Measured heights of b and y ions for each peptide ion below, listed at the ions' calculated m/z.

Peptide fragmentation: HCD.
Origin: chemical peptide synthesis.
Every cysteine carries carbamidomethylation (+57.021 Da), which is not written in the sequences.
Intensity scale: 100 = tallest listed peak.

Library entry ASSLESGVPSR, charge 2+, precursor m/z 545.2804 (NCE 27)
#1 159.076,10 <b2>
#2 175.119,3 <y1>
#3 246.108,11 <b3>
#4 262.151,2 <y2>
#5 359.204,79 <y3>
#6 366.188,2 <y7(2+)>
#7 422.730,4 <y8(2+)>
#8 458.272,9 <y4>
#9 466.246,5 <y9(2+)>
#10 488.235,9 <b5>
#11 509.762,3 <y10(2+)>
#12 515.294,43 <y5>
#13 575.267,3 <b6>
#14 602.326,100 <y6>
#15 632.289,3 <b7>
#16 731.357,97 <b8>
#17 731.368,97 <y7>
#18 828.410,1 <b9>
#19 844.452,15 <y8>
#20 931.484,17 <y9>
#21 1018.516,2 <y10>

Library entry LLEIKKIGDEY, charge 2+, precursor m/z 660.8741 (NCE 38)
#1 182.081,38 <y1>
#2 227.175,100 <b2>
#3 299.202,3 <b5(2+)>
#4 311.124,4 <y2>
#5 356.218,49 <b3>
#6 469.302,5 <b4>
#7 483.269,8 <y8(2+)>
#8 547.790,4 <y9(2+)>
#9 596.256,14 <y5>
#10 604.332,15 <y10(2+)>
#11 724.351,66 <y6>
#12 725.492,10 <b6>
#13 838.576,5 <b7>
#14 852.446,67 <y7>
#15 965.530,30 <y8>
#16 1094.573,32 <y9>
#17 1207.657,5 <y10>

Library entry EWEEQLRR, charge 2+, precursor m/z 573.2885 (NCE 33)
#1 175.119,80 <y1>
#2 286.685,32 <y4(2+)>
#3 316.129,18 <b2>
#4 331.220,4 <y2>
#5 351.206,47 <y5(2+)>
#6 415.728,12 <y6(2+)>
#7 444.304,5 <y3>
#8 445.172,6 <b3>
#9 508.767,100 <y7(2+)>
#10 572.363,9 <y4>
#11 701.405,8 <y5>
#12 702.273,2 <b5>
#13 815.357,2 <b6>
#14 830.448,11 <y6>
#15 971.458,24 <b7>

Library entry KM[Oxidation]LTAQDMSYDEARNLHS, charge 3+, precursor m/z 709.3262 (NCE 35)
#1 106.050,13 <y1>
#2 195.114,24 <b3(2+)>
#3 243.109,100 <y2>
#4 276.138,23 <b2>
#5 389.222,14 <b3>
#6 402.700,9 <b7(2+)>
#7 471.225,15 <y8(2+)>
#8 490.269,8 <b4>
#9 552.757,8 <y9(2+)>
#10 561.307,17 <b5>
#11 596.273,15 <y10(2+)>
#12 626.337,17 <y5>
#13 661.793,14 <y11(2+)>
#14 689.365,10 <b6>
#15 697.374,38 <y6>
#16 804.392,48 <b7>
#17 818.855,18 <y14(2+)>
#18 826.417,43 <y7>
#19 869.378,19 <y15(2+)>
#20 885.893,20 <b15(2+)>
#21 941.444,60 <y8>
#22 942.435,29 <b16(2+)>
#23 1104.507,55 <y9>
#24 1191.539,45 <y10>
#25 1322.579,19 <y11>
#26 1437.606,10 <y12>

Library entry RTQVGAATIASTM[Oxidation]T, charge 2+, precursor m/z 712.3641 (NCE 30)
#1 120.066,1 <y1>
#2 258.156,1 <b2>
#3 267.101,71 <y2>
#4 342.693,2 <b7(2+)>
#5 368.149,29 <y3>
#6 386.215,5 <b3>
#7 393.217,13 <b8(2+)>
#8 449.759,20 <b9(2+)>
#9 455.181,16 <y4>
#10 485.277,43 <b10(2+)>
#11 485.283,43 <b4>
#12 526.218,16 <y5>
#13 528.793,3 <b11(2+)>
#14 542.305,3 <b5>
#15 613.342,12 <b6>
#16 639.302,6 <y6>
#17 684.379,21 <b7>
#18 740.349,2 <y7>
#19 785.426,40 <b8>
#20 898.510,68 <b9>
#21 969.548,100 <b10>
#22 1056.580,42 <b11>
#23 1157.627,35 <b12>

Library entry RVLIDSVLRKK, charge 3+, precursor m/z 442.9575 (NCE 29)
#1 147.113,20 <y1>
#2 241.676,1 <b4(2+)>
#3 256.177,9 <b2>
#4 272.700,9 <y4(2+)>
#5 275.208,4 <y2>
#6 299.190,2 <b5(2+)>
#7 322.234,8 <y5(2+)>
#8 342.706,3 <b6(2+)>
#9 365.750,61 <y6(2+)>
#10 369.261,67 <b3>
#11 423.264,11 <y7(2+)>
#12 479.806,2 <y8(2+)>
#13 482.345,31 <b4>
#14 526.832,9 <b9(2+)>
#15 536.348,8 <y9(2+)>
#16 544.393,87 <y4>
#17 585.882,2 <y10(2+)>
#18 590.880,68 <b10(2+)>
#19 597.372,100 <b5>
#20 643.461,17 <y5>
#21 684.404,53 <b6>
#22 730.493,25 <y6>
#23 783.472,9 <b7>
#24 845.520,22 <y7>
#25 896.556,1 <b8>
#26 958.604,2 <y8>
#27 1071.688,1 <y9>

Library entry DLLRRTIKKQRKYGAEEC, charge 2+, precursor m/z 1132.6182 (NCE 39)
#1 179.048,48 <y1>
#2 229.118,36 <b2>
#3 498.303,51 <b4>
#4 654.405,17 <b5>
#5 704.947,17 <b11(2+)>
#6 856.351,31 <y7>
#7 883.970,21 <y14(2+)>
#8 914.555,17 <b15(2+)>
#9 979.076,53 <b16(2+)>
#10 1043.598,100 <b17(2+)>
#11 1075.105,71 <y17(2+)>
#12 1140.510,24 <y9>
#13 1509.784,14 <y12>
#14 1610.832,25 <y13>

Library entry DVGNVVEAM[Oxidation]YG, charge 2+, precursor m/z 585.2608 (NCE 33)
#1 215.103,55 <b2>
#2 239.103,100 <y2>
#3 272.124,22 <b3>
#4 386.138,17 <y3>
#5 386.167,22 <b4>
#6 457.175,14 <y4>
#7 485.235,46 <b5>
#8 584.304,15 <b6>
#9 713.346,10 <b7>
#10 784.384,21 <b8>
#11 931.419,6 <b9>

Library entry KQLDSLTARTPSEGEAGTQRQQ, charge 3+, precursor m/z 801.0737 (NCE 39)
#1 147.076,28 <y1>
#2 257.161,27 <b2>
#3 275.135,9 <y2>
#4 370.245,12 <b3>
#5 431.236,12 <y3>
#6 485.272,9 <b4>
#7 559.295,10 <y4>
#8 660.342,8 <y5>
#9 717.364,31 <y6>
#10 772.874,8 <y14(2+)>
#11 788.401,48 <y7>
#12 808.393,17 <y15(2+)>
#13 858.917,23 <y16(2+)>
#14 915.459,23 <y17(2+)>
#15 917.444,8 <y8>
#16 921.963,5 <b18(2+)>
#17 958.975,100 <y18(2+)>
#18 974.465,49 <y9>
#19 985.993,5 <b19(2+)>
#20 1016.488,51 <y19(2+)>
#21 1064.043,12 <b20(2+)>
#22 1073.030,71 <y20(2+)>
#23 1103.508,9 <y10>
#24 1128.072,6 <b21(2+)>
#25 1137.059,28 <y21(2+)>
#26 1190.540,12 <y11>
#27 1287.592,38 <y12>
#28 1388.640,11 <y13>

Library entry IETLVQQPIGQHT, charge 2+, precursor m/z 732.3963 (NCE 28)
#1 243.134,41 <b2>
#2 257.124,18 <y2>
#3 326.674,1 <y6(2+)>
#4 344.182,52 <b3>
#5 385.183,2 <y3>
#6 390.704,1 <y7(2+)>
#7 442.204,27 <y4>
#8 454.733,4 <y8(2+)>
#9 457.266,22 <b4>
#10 504.267,5 <y9(2+)>
#11 555.289,4 <y5>
#12 556.334,17 <b5>
#13 560.809,3 <y10(2+)>
#14 611.333,10 <y11(2+)>
#15 652.341,100 <y6>
#16 672.867,1 <b12(2+)>
#17 675.854,2 <y12(2+)>
#18 684.393,8 <b6>
#19 780.400,14 <y7>
#20 812.451,9 <b7>
#21 908.458,40 <y8>
#22 1007.527,40 <y9>
#23 1022.588,2 <b9>
#24 1120.611,12 <y10>
#25 1221.659,17 <y11>
#26 1350.701,2 <y12>

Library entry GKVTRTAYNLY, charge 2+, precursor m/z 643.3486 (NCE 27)
#1 182.081,20 <y1>
#2 186.124,21 <b2>
#3 285.192,8 <b3>
#4 295.165,26 <y2>
#5 357.716,2 <b7(2+)>
#6 409.208,4 <y3>
#7 439.248,7 <b8(2+)>
#8 496.270,86 <b9(2+)>
#9 542.341,5 <b5>
#10 552.812,100 <b10(2+)>
#11 572.271,2 <y4>
#12 714.426,15 <b7>
#13 877.489,29 <b8>
#14 900.457,4 <y7>
#15 991.532,74 <b9>
#16 1001.505,22 <y8>
#17 1100.573,36 <y9>
#18 1104.616,21 <b10>